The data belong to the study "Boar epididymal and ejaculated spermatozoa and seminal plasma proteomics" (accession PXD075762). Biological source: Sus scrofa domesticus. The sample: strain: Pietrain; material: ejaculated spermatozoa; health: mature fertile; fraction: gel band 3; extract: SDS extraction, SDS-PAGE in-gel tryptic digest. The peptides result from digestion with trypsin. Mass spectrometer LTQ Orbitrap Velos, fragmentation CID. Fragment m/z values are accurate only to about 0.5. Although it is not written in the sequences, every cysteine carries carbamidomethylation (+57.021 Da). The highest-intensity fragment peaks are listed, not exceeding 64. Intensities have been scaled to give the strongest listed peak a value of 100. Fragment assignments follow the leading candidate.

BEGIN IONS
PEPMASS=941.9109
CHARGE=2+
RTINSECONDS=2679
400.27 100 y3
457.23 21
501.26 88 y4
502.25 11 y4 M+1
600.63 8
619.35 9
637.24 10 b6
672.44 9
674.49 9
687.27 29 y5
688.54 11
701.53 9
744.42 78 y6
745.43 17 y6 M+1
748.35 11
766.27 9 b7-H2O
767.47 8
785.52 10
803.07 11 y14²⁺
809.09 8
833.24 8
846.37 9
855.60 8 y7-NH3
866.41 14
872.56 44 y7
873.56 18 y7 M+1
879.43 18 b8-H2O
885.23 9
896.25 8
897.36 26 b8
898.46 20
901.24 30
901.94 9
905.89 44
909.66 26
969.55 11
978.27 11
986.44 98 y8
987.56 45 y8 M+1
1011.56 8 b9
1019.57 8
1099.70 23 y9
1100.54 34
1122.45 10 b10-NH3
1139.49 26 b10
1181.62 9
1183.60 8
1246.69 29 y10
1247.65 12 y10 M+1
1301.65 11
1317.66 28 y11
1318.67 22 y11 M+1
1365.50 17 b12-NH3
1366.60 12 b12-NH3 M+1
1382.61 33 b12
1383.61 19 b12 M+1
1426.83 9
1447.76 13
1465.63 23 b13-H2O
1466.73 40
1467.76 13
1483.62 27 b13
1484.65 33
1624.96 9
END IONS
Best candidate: M[Dioxidation]DASEAM[Oxidation]INQGWTPQR
ID confidence: 0.80
Competing matches: none in contention